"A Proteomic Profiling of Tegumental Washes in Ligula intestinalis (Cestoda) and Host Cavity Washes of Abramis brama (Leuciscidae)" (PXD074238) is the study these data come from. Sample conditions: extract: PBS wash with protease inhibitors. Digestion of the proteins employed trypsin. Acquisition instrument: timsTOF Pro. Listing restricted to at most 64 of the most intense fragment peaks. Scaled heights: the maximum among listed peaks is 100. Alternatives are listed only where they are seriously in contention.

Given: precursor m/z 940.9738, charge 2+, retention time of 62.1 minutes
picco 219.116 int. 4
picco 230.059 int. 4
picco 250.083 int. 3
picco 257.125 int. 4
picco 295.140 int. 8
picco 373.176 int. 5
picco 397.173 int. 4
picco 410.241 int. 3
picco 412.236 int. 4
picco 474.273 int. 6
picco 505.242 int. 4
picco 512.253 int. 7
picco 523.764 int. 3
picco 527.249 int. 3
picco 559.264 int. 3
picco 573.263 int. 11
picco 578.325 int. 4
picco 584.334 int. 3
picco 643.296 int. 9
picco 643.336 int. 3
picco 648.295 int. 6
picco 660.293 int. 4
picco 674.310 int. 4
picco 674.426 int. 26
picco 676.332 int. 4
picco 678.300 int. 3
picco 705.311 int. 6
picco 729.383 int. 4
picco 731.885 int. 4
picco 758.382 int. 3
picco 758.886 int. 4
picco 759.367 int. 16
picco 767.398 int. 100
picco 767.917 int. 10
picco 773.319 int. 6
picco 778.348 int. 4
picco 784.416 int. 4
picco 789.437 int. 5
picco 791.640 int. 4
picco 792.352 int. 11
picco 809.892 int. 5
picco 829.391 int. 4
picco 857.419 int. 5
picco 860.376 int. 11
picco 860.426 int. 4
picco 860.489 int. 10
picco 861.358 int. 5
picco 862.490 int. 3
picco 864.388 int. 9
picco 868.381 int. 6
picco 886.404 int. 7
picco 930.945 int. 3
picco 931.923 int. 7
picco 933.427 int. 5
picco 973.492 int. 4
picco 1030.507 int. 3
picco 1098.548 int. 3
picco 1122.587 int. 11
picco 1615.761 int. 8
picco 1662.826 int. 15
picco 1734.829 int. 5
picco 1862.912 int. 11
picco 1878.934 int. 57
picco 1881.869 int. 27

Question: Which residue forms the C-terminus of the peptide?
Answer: K, that is, lysine.

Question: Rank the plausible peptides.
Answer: FAEPQSVDFADPAFLVK
Certainty: 99%

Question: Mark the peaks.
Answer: 674.43 is y6; 789.44 is y7 +D; 860.49 is y8 +A; 1122.59 is y10 +DF; 767.40 is y14^2+; 1662.83 is y15 +E; 219.12 is b2 +FA; 573.26 is b5 +EPQ; 660.29 is b6 +S; 759.37 is b7 +V; 1734.83 is b16; 758.38 is y14-H2O^2+; 758.89 is y14-NH3^2+; 674.31 is int PQSVDF